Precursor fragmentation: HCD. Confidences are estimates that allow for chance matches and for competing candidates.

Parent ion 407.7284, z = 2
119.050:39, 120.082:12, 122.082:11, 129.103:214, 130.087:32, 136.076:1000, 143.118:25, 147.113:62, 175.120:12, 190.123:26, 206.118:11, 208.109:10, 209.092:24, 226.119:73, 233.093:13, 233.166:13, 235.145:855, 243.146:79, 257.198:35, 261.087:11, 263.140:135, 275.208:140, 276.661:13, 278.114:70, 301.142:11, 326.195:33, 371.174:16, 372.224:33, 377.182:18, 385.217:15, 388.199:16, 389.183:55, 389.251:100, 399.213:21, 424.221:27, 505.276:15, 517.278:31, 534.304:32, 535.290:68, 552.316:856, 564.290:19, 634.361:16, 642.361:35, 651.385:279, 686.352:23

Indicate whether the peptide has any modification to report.
None to report.

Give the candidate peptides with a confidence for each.
YVYNKK
ID confidence: 0.99

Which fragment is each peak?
{"y1-H2O": 129.10, "y1-NH3": 130.09, "imm(Y)": 136.08, "y1": 147.11, "a2": 235.15, "int. NK": 243.15, "y2-H2O": 257.20, "b2": 263.14, "y2": 275.21, "y4 2+": 276.66, "int. YN": 278.11, "y5 2+": 326.20, "y3-NH3": 372.22, "int. VYN": 377.18, "y3": 389.25, "p-NH3 2+": 399.21, "int. VYNK": 505.28, "y4-H2O": 534.30, "y4-NH3": 535.29, "y4": 552.32, "y5-NH3": 634.36, "y5": 651.39}

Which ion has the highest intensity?
m/z 136.076 corresponds to imm(Y), i.e. the immonium ion of tyrosine.

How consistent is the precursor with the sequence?
The calculated m/z equals 407.7265; accordingly, the error equals +4.6 ppm.